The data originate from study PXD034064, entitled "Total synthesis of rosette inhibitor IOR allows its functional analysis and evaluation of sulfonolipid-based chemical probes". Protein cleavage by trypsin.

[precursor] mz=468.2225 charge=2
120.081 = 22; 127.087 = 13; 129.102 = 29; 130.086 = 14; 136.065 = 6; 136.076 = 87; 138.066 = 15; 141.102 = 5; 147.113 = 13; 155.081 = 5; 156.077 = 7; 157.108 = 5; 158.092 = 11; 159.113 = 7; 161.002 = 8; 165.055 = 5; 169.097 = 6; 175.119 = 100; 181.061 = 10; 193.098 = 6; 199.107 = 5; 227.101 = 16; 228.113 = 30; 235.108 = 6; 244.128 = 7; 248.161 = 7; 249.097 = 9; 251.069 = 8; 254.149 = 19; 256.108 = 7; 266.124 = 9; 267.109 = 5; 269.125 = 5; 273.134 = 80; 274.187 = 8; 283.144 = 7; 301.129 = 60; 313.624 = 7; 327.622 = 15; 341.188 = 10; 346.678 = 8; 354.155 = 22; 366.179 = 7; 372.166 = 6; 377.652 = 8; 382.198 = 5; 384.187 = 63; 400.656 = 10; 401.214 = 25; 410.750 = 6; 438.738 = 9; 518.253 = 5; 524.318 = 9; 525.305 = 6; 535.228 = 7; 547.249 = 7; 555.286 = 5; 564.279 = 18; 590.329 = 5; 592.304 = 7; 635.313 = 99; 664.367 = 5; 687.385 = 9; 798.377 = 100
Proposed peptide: HYAYPER (prob. 99%)
Modified residues: none
Chemical formula: C43H58N12O12
Monoisotopic mass: 934.4297 Da
Mass error: +0.8 ppm
Source protein: glycogenin glucosyltransferase (PTSG_12102, F2U7B4)
Precursor neutral mass: 934.430 Da
Order not shown by the fragments: P5-E6
Ion assignments: 175.119 is y1+; 401.214 is y3+; 564.279 is y4+; 635.313 is y5+; 798.377 is y6+; 301.129 is b2+; 372.166 is b3+; 535.228 is b4+; 157.108 is y1-H2O+; 158.092 is y1-NH3+; 384.187 is y3-NH3+; 547.249 is y4-NH3+; 354.155 is b3-H2O+; 273.134 is a2+; 199.107 is int PE-CO; 227.101 is int PE; 235.108 is int YA; 136.076 is imm Y